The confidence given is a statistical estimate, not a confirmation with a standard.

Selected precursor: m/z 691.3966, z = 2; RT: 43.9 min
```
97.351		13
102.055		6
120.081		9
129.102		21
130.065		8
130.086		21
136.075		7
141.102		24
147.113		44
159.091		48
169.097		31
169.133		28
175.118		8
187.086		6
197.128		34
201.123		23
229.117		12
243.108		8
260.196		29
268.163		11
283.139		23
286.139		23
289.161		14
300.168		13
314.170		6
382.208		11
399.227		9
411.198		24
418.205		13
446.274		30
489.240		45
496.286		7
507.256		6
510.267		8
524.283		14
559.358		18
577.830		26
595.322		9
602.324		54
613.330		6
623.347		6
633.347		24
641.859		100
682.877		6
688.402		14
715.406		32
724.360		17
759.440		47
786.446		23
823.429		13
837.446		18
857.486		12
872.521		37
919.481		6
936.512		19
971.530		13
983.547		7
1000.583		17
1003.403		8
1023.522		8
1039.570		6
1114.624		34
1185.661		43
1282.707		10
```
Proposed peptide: VPANQLAEIWLK, probability 99%
Mods: none | Molecular formula: C65H104N16O17 | Share of listed intensity explained: 67% | Source protein: Myoferlin (MYOF, A0A8C0N0J5) | Residues whose order the peaks leave open: none
Peak labels: 102.055 = imm E | 129.102 = y1-H2O | 130.086 = y1-NH3 | 141.102 = internal-PA-CO | 147.113 = y1 | 159.091 = imm W | 169.097 = internal-PA | 169.133 = a2 | 197.128 = b2 | 243.108 = internal-NQ | 260.196 = y2 | 268.163 = b3 | 283.139 = internal-PAN | 300.168 = internal-IW | 314.170 = internal-LAE | 382.208 = b4 | 411.198 = internal-PANQ | 446.274 = y3 | 510.267 = b5 | 524.283 = internal-PANQL | 559.358 = y4 | 595.322 = internal-PANQLA | 623.347 = b6 | 633.347 = y11-NH3++ | 641.859 = y11++ | 682.877 = parent-NH3++ | 688.402 = y5 | 759.440 = y6 | 823.429 = b8 | 872.521 = y7 | 919.481 = b9-NH3 | 936.512 = b9 | 983.547 = y8-NH3 | 1000.583 = y8 | 1114.624 = y9 | 1185.661 = y10 | 1282.707 = y11
Apparently also in the isolation window: DLGLSESGEDVNAAILAEGGR (3+, m/z 691.68): 175.118 = y1 | 229.117 = b2 | 286.139 = b3 | 289.161 = y3 | 418.205 = y4 | 489.240 = y5 | 602.324 = y6 | 715.406 = y7 | 786.446 = y8 | 857.486 = y9 | 971.530 = y10

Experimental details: Organism: Canis lupus lupus. Recorded for this sample: material: periodontal ligament stem cells. Proteins were digested with trypsin. Run on Q Exactive.